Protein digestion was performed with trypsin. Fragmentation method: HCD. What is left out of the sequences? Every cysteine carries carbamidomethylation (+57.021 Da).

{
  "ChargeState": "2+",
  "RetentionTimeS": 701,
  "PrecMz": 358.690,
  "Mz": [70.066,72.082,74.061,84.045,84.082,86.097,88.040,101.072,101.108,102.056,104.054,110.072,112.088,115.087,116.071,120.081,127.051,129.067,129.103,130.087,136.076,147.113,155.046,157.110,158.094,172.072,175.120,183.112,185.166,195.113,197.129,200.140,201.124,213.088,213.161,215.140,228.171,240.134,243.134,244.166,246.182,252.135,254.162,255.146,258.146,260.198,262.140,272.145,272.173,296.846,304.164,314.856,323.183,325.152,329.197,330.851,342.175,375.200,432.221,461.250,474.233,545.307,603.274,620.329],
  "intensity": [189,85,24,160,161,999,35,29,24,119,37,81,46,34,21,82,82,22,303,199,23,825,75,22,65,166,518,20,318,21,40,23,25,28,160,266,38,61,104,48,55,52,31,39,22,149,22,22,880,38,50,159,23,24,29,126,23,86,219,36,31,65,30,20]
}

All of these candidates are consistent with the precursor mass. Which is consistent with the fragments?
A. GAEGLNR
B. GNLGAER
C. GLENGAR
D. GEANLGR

It's B: GNLGAER. How many b and y ions does each candidate match? 2 for A, 7 for B, 1 for C and 1 for D.

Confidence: 0.98
Assigned peaks:
ion	m/z
immonium E-H2O	84.05
immonium L/I	86.10
immonium E	102.06
immonium R-NH3	112.09
b2-NH3	155.05
y1-H2O	157.11
y1-NH3	158.09
b2	172.07
y1	175.12
y2	304.16
b4-NH3	325.15
b4	342.18
y3	375.20
y4	432.22
y5	545.31